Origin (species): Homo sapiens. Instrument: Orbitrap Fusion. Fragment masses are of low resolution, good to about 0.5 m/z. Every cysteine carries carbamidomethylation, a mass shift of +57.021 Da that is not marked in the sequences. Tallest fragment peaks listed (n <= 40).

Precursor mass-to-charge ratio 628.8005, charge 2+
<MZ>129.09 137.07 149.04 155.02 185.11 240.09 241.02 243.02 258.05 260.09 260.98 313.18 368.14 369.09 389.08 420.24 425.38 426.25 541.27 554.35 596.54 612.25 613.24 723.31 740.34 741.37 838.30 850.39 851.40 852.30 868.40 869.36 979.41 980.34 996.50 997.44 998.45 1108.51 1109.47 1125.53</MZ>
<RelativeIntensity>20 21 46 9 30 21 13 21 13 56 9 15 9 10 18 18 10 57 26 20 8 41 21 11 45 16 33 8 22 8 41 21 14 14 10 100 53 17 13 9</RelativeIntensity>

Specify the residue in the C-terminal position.
The residue is arginine (R).

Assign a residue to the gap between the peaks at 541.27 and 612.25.
They sit 70.98 apart, and that matches alanine (A) (residue mass 71.04).

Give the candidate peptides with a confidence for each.
* MQEQQADLQR[Label:13C(6)15N(4)], probability 0.99

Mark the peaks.
y1 at 185.11; b2-NH3 at 243.02; b2 at 260.09; y2 at 313.18; b3 at 389.08; y3 at 426.25; y4 at 541.27; y9-H2O²⁺ at 554.35; y5 at 612.25; y5 13C at 613.24; y6-NH3 at 723.31; y6 at 740.34; y6 13C at 741.37; y7-H2O at 850.39; y7-NH3 at 851.40; y7-NH3 13C at 852.30; y7 at 868.40; y7 13C at 869.36; y8-H2O at 979.41; y8-NH3 at 980.34; y8 at 997.44; y8 13C at 998.45; y9-NH3 at 1108.51; y9-NH3 13C at 1109.47; y9 at 1125.53

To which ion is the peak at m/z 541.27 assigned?
At m/z 541.27: y4, corresponding to the last 4 residues (DLQR), charge 1+.

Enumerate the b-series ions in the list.
b2 and b3.